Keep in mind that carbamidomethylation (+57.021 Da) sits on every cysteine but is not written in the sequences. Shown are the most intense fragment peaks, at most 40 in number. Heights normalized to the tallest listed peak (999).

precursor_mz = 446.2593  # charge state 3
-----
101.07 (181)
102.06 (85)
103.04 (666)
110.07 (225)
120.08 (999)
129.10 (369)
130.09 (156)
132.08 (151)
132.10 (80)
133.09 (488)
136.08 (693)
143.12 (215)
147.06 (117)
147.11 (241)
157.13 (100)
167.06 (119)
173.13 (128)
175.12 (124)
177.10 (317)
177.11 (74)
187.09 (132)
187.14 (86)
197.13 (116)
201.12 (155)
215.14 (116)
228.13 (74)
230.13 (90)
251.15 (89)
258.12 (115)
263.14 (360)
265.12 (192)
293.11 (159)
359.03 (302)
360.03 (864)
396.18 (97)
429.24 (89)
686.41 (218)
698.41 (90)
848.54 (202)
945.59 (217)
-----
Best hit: YEVPPGALLHLK
Probability correct: 0.90
Alternative assignments: none in contention
Modified residues: none
Molecular formula: C64H101N15O16
Monoisotopic mass: 1335.7551 Da
Backbone bonds with an ion: 4 of 11
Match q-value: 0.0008
Protein: Receptor-type tyrosine-protein phosphatase N2 (Ptprn2, P80560)
Protein positions: 71-82
Protein's organism: Mus musculus
Observed mass: 1335.756 Da
Labelled peaks: 147.11: y1 | 848.54: y8 | 945.59: y9 | 293.11: b2 | 129.10: y1-H2O | 130.09: y1-NH3 | 265.12: a2 | 102.06: imm(E) | 110.07: imm(H) | 136.08: imm(Y)

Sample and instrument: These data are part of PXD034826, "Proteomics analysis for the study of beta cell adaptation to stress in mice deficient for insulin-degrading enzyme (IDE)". The material is from Mus musculus. Experimental condition: strain: NOD; material: pancreatic islets. The protease here was trypsin. Spectrometer: timsTOF. The software merged each recognised isotope cluster into one peak at charge 1.